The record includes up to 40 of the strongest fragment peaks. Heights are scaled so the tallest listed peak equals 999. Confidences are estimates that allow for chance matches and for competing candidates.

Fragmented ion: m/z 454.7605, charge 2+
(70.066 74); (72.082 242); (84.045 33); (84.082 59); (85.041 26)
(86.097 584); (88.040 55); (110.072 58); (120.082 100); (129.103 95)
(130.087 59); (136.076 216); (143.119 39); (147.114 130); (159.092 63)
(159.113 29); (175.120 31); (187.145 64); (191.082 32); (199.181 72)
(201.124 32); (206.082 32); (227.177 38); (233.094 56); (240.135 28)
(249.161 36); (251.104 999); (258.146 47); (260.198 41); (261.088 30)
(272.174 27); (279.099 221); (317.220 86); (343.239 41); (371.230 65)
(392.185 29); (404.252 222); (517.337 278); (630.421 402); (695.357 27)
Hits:
1. DYLLSGLK (99%)
Modifications: none
Elemental formula: C42H69N9O13
Precursor mass error: +5.5 ppm
Intensity explained: 79%
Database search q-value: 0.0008
Protein: Protein XRP2 (RP2, A0A9L0SHH2)
Location: 47-54
Species: Equus caballus
Observed mass: 907.506 Da
Assignments: 251.104 = a2, 86.097 = immonium L/I, 630.421 = y6, 517.337 = y5, 404.252 = y4, 279.099 = b2, 136.076 = immonium Y, 147.114 = y1, 129.103 = y1-H2O, 317.220 = y3, 199.181 = internal LL-CO, 371.230 = internal LLSG, 84.082 = immonium K-NH3, 130.087 = y1-NH3, 88.040 = a1, 258.146 = internal LSG, 260.198 = y2, 227.177 = internal LL, 201.124 = internal LS, 261.088 = b2-H2O, 392.185 = b3, 240.135 = internal LSG-H2O

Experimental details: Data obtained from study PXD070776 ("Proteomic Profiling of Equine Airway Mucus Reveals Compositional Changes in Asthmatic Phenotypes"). In terms of species, the sample is from Equus caballus. Experimental condition: material: airway mucus from bronchoalveolar lavage fluid; extract: Alcian Blue precipitated mucus pellet, FASP tryptic digest. The digestion used trypsin. The spectra come from Q Exactive HF, and fragmentation was by HCD.